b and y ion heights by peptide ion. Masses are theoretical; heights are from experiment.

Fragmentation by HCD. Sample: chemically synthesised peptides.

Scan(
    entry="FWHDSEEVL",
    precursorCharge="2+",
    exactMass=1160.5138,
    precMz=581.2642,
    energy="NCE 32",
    peakList={132.102: (54, "y(1)"), 231.170: (17, "y(2)"), 401.661: (3, "b(6)(2+)"), 466.183: (9, "b(7)(2+)"), 471.214: (15, "b(3)"), 586.241: (14, "b(4)"), 673.273: (8, "b(5)"), 802.315: (24, "b(6)"), 931.358: (100, "b(7)")}
)

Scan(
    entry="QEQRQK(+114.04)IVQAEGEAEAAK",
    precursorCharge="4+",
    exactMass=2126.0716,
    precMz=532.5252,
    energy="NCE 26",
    peakList={147.113: (7, "y(1)"), 218.150: (7, "y(2)"), 245.137: (3, "y(5)(2+)"), 258.108: (5, "b(2)"), 289.187: (12, "y(3)"), 309.658: (1, "y(6)(2+)"), 338.169: (6, "y(7)(2+)"), 375.544: (3, "b(8)(3+)"), 402.690: (2, "y(8)(2+)"), 418.230: (19, "y(4)"), 438.209: (3, "y(9)(2+)"), 441.909: (6, "b(10)(3+)"), 456.736: (3, "b(6)(2+)"), 484.923: (5, "b(11)(3+)"), 489.267: (41, "y(5)"), 502.238: (1, "y(10)(2+)"), 513.278: (7, "b(7)(2+)"), 542.268: (1, "b(4)"), 546.945: (2, "b(13)(3+)"), 562.812: (10, "b(8)(2+)"), 618.309: (29, "y(6)"), 626.841: (13, "b(9)(2+)"), 662.360: (19, "b(10)(2+)"), 670.327: (7, "b(5)"), 675.331: (100, "y(7)"), 726.881: (7, "b(11)(2+)"), 755.392: (5, "b(12)(2+)"), 804.373: (21, "y(8)"), 819.913: (2, "b(13)(2+)"), 875.411: (17, "y(9)"), 1003.469: (2, "y(10)")}
)

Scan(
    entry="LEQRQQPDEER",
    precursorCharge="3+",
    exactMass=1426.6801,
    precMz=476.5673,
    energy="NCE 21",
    peakList={243.134: (25, "b(2)"), 264.150: (1, "b(4)(2+)"), 304.162: (3, "y(2)"), 323.146: (21, "y(5)(2+)"), 328.180: (5, "b(5)(2+)"), 371.193: (1, "b(3)"), 392.209: (31, "b(6)(2+)"), 433.204: (5, "y(3)"), 440.735: (1, "b(7)(2+)"), 498.249: (2, "b(8)(2+)"), 529.255: (10, "y(8)(2+)"), 548.231: (4, "y(4)"), 562.770: (1, "b(9)(2+)"), 593.284: (100, "y(9)(2+)"), 645.284: (51, "y(5)"), 655.352: (5, "b(5)"), 657.805: (39, "y(10)(2+)"), 773.342: (1, "y(6)"), 783.411: (10, "b(6)")}
)

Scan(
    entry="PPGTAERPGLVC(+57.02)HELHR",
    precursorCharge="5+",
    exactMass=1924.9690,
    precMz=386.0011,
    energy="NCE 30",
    peakList={156.593: (2, "y(2)(2+)"), 175.119: (70, "y(1)"), 195.113: (4, "b(2)"), 213.135: (3, "y(3)(2+)"), 252.134: (14, "b(3)"), 312.178: (39, "y(2)"), 317.492: (3, "y(7)(3+)"), 346.185: (58, "y(5)(2+)"), 353.182: (20, "b(4)"), 355.185: (19, "b(7)(2+)"), 424.219: (4, "b(5)"), 425.262: (69, "y(3)"), 426.201: (61, "y(6)(2+)"), 432.222: (80, "b(9)(2+)"), 458.231: (3, "b(13)(3+)"), 475.735: (18, "y(7)(2+)"), 488.764: (48, "b(10)(2+)"), 501.593: (11, "y(12)(3+)"), 525.272: (11, "y(13)(3+)"), 538.298: (9, "b(11)(2+)"), 554.305: (100, "y(4)"), 558.955: (3, "y(14)(3+)"), 577.962: (13, "y(15)(3+)"), 609.314: (11, "y(10)(2+)"), 618.314: (2, "b(12)(2+)"), 691.363: (42, "y(5)"), 751.886: (3, "y(12)(2+)"), 787.404: (3, "y(13)(2+)"), 851.394: (17, "y(6)")}
)

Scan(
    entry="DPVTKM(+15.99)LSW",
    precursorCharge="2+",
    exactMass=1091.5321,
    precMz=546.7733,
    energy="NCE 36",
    peakList={205.097: (100, "y(1)"), 213.087: (87, "b(2)"), 292.129: (75, "y(2)"), 312.155: (39, "b(3)"), 344.670: (4, "b(6)(2+)"), 401.212: (1, "b(7)(2+)"), 405.213: (1, "y(3)"), 413.203: (25, "b(4)"), 444.728: (3, "b(8)(2+)"), 489.260: (10, "y(8)(2+)"), 541.298: (19, "b(5)"), 552.249: (11, "y(4)"), 680.344: (16, "y(5)"), 688.333: (18, "b(6)"), 781.391: (41, "y(6)"), 801.417: (9, "b(7)"), 880.460: (13, "y(7)"), 888.450: (6, "b(8)")}
)

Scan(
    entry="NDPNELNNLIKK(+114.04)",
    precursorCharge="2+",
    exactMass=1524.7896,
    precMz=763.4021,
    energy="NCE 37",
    peakList={230.077: (14, "b(2)"), 261.156: (52, "y(1)"), 327.130: (7, "b(3)"), 389.251: (100, "y(2)"), 502.335: (33, "y(3)"), 570.215: (5, "b(5)"), 615.419: (11, "y(4)"), 648.867: (7, "y(10)(2+)"), 683.299: (6, "b(6)"), 729.462: (13, "y(5)"), 843.505: (21, "y(6)"), 956.589: (15, "y(7)"), 1085.631: (10, "y(8)"), 1199.674: (9, "y(9)"), 1296.727: (7, "y(10)")}
)

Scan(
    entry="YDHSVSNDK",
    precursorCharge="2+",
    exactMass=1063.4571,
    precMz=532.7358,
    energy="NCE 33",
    peakList={147.113: (100, "y(1)"), 252.098: (4, "b(4)(2+)"), 262.140: (15, "y(2)"), 279.098: (4, "b(2)"), 376.183: (9, "y(3)"), 393.691: (93, "y(7)(2+)"), 416.156: (22, "b(3)"), 451.204: (26, "y(8)(2+)"), 459.683: (5, "b(8)(2+)"), 463.215: (27, "y(4)"), 503.188: (11, "b(4)"), 562.283: (20, "y(5)"), 602.257: (5, "b(5)"), 649.315: (55, "y(6)"), 786.374: (17, "y(7)"), 918.359: (18, "b(8)")}
)

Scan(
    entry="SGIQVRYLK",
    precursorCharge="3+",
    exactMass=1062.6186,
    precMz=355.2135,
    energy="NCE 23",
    peakList={145.061: (12, "b(2)"), 147.113: (11, "y(1)"), 258.145: (2, "b(3)"), 260.197: (2, "y(2)"), 339.719: (6, "y(5)(2+)"), 403.748: (41, "y(6)(2+)"), 423.260: (1, "y(3)"), 460.290: (54, "y(7)(2+)"), 488.801: (100, "y(8)(2+)"), 579.361: (3, "y(4)"), 678.430: (12, "y(5)"), 806.488: (15, "y(6)")}
)

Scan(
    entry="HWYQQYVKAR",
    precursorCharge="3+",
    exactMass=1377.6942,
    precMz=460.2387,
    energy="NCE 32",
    peakList={175.119: (32, "y(1)"), 187.629: (2, "y(3)(2+)"), 237.163: (8, "y(4)(2+)"), 246.156: (25, "y(2)"), 308.137: (18, "b(4)(2+)"), 318.695: (7, "y(5)(2+)"), 324.146: (56, "b(2)"), 372.167: (6, "b(5)(2+)"), 374.251: (84, "y(3)"), 382.724: (2, "y(6)(2+)"), 446.754: (2, "y(7)(2+)"), 473.319: (100, "y(4)"), 487.209: (38, "b(3)"), 528.285: (21, "y(8)(2+)"), 615.267: (43, "b(4)"), 621.325: (14, "y(9)(2+)"), 636.383: (74, "y(5)"), 743.326: (33, "b(5)"), 764.441: (42, "y(6)"), 892.500: (19, "y(7)"), 906.389: (8, "b(6)"), 1055.563: (9, "y(8)")}
)

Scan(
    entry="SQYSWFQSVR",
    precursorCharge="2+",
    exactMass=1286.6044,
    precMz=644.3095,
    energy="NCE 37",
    peakList={175.119: (27, "y(1)"), 216.098: (100, "b(2)"), 274.187: (6, "y(2)"), 361.219: (15, "y(3)"), 379.161: (12, "b(3)"), 455.233: (2, "y(7)(2+)"), 466.193: (2, "b(4)"), 489.278: (21, "y(4)"), 636.346: (77, "y(5)"), 822.426: (57, "y(6)"), 909.458: (71, "y(7)"), 1072.521: (75, "y(8)")}
)